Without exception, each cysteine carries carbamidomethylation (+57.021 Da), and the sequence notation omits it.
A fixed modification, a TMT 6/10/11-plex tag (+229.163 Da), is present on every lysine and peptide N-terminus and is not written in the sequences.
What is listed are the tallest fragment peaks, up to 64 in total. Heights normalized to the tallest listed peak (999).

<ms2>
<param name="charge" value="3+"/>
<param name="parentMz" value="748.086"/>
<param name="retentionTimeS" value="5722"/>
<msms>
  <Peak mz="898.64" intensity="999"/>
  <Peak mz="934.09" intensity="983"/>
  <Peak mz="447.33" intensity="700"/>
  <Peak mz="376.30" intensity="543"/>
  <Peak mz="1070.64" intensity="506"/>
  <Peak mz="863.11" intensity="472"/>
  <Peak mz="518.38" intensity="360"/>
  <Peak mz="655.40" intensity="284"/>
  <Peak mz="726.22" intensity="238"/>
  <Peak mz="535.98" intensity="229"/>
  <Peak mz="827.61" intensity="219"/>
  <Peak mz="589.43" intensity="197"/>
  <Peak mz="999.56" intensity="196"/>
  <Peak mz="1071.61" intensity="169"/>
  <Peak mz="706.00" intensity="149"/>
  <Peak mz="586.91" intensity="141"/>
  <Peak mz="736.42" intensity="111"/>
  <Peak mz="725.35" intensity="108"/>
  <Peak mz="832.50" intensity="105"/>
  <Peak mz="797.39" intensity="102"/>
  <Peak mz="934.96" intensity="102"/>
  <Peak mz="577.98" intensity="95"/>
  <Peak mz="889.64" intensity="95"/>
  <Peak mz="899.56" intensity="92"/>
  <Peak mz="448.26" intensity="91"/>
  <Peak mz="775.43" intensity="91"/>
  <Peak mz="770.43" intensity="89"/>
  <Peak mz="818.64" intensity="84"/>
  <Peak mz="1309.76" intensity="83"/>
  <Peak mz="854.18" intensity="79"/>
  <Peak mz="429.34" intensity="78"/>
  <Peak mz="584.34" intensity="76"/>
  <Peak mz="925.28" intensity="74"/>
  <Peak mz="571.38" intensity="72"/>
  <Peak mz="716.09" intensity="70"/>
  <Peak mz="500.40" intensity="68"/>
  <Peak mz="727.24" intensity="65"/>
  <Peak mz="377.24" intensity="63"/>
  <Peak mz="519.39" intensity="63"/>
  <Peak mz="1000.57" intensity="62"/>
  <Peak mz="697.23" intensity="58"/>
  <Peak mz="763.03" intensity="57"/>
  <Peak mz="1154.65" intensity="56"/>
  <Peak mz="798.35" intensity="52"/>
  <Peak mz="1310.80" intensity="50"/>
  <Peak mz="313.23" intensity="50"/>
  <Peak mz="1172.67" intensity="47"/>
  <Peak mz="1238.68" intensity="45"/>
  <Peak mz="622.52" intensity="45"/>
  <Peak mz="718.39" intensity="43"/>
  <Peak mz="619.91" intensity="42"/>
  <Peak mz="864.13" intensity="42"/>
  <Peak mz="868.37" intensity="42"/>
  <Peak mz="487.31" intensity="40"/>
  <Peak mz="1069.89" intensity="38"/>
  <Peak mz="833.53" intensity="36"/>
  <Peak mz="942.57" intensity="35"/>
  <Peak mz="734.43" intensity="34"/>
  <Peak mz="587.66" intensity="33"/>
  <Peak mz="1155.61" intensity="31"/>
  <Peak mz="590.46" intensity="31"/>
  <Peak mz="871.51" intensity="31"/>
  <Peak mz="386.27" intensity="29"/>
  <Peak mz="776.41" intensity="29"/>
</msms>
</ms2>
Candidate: LEVAQTQAPAATGGEAAAK, probability 99%
Modified residues: only the fixed ones
Molecular formula: C91[13C]8H166N24[15N]2O32
Intensity explained: 84%
Cleavages seen: 14 of 18
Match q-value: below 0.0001
Protein: Protein AHNAK2 (AHNAK2, Q8IVF2)
Taxon: Homo sapiens
Order not shown by the fragments: L1-Q5
Marked peaks: 376.30 (y1); 377.24 (y1 isotope); 429.34 (y2-H2O); 447.33 (y2); 448.26 (y2 isotope); 518.38 (y3); 519.39 (y3 isotope); 535.98 (b8^2+); 577.98 (y11-H2O^2+); 584.34 (b9^2+); 586.91 (y11^2+); 589.43 (y4); 590.46 (y4 isotope); 619.91 (b10^2+); 622.52 (y12^2+); 655.40 (b11^2+); 706.00 (b12^2+); 718.39 (y5); 725.35 (b13-H2O^2+); 734.43 (b13^2+); 763.03 (b14^2+); 770.43 (b5); 775.43 (y6); 776.41 (y6 isotope); 818.64 (b15-H2O^2+); 827.61 (b15^2+ or y16-H2O^2+); 832.50 (y7); 833.53 (y7 isotope); 863.11 (b16^2+); 871.51 (b6); 889.64 (b17-H2O^2+); 898.64 (b17^2+); 934.09 (b18^2+); 999.56 (b7); 1000.57 (b7 isotope); 1070.64 (b8); 1071.61 (b8 isotope); 1154.65 (y11-H2O); 1172.67 (y11); 1238.68 (b10); 1309.76 (b11); 1310.80 (b11 isotope)

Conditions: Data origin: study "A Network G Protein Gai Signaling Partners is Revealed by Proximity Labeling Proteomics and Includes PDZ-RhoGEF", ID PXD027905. The sample originates from Homo sapiens. The digest was prepared with trypsin. The measurements used Orbitrap Fusion as the mass spectrometer and CID for fragmentation. Fragment masses are of low resolution, good to about 0.5 m/z.